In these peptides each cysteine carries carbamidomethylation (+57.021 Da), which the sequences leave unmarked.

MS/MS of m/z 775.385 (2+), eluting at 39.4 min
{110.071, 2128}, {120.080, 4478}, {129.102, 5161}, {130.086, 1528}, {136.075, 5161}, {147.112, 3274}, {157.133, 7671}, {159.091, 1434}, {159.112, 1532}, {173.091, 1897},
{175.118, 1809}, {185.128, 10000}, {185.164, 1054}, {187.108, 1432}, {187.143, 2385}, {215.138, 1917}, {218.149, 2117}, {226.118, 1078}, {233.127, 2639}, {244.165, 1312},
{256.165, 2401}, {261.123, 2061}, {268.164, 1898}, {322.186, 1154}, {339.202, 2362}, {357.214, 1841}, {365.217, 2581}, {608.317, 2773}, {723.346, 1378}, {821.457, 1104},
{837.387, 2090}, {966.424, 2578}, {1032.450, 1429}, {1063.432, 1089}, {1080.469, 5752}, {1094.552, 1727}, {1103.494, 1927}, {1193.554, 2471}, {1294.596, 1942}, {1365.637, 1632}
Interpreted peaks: 147.11 is y_1, 218.15 is y_2, 365.22 is y_3, 608.32 is y_5, 723.35 is y_6, 837.39 is y_7, 966.42 is y_8, 1080.47 is y_9, 1193.55 is y_10, 1294.60 is y_11, 1365.64 is y_12, 185.13 is b_2, 256.17 is b_3, 357.21 is b_4, 129.10 is y_1-H2O, 130.09 is y_1-NH3, 339.20 is b_4-H2O, 157.13 is a_2, 173.09 is internal AT, 187.14 is internal TL-CO, 215.14 is internal TL, 120.08 is imm F, 159.09 is imm W
Shortlist:
- ALATLNENDGWFAK: confident, 99%
Formula: C70H104N18O22; Share of listed intensity explained: 70%; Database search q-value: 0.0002

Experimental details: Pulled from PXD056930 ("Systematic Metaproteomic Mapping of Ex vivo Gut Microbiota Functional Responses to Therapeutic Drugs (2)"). Protease: trypsin. The instrument was Orbitrap Exploris 480, and the fragmentation method was HCD.